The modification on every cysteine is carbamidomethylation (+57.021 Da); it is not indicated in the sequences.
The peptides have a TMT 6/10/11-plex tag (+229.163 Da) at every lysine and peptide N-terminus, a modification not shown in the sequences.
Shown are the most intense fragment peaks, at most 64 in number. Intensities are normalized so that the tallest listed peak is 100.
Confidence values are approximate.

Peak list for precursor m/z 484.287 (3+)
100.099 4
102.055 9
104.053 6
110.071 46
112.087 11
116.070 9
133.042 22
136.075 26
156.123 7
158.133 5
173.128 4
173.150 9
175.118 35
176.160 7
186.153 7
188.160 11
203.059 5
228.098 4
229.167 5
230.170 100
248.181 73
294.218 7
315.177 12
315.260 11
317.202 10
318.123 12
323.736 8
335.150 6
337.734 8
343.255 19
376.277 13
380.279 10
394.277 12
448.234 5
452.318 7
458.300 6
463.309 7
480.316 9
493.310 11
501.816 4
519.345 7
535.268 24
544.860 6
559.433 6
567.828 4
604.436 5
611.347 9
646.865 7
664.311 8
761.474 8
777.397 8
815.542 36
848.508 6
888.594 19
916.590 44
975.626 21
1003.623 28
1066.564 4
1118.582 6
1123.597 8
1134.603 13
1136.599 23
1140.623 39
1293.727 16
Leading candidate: SKLESLCR
Confidence: 0.99
Elemental formula: C56[13C]8H113N15[15N]2O18S
Calculated mass: 1449.8379 Da
Share of listed intensity explained: 42%
Matched peaks:
- 175.118: y1
- 335.150: y2
- 448.234: y3
- 535.268: y4
- 664.311: y5
- 777.397: y6
- 567.828: y7 2+
- 317.202: b1
- 337.734: b2 2+
- 394.277: b3 2+
- 916.590: b4
- 1003.623: b5
- 318.123: y2-NH3
- 493.310: b5-H2O 2+
- 888.594: a4
- 975.626: a5
- 102.055: immonium E
- 112.087: immonium R-NH3
- 133.042: immonium C(cam)
- 230.170: tag ion

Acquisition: Organism of origin: Homo sapiens. The proteins had been digested by trypsin. The data come from Q Exactive.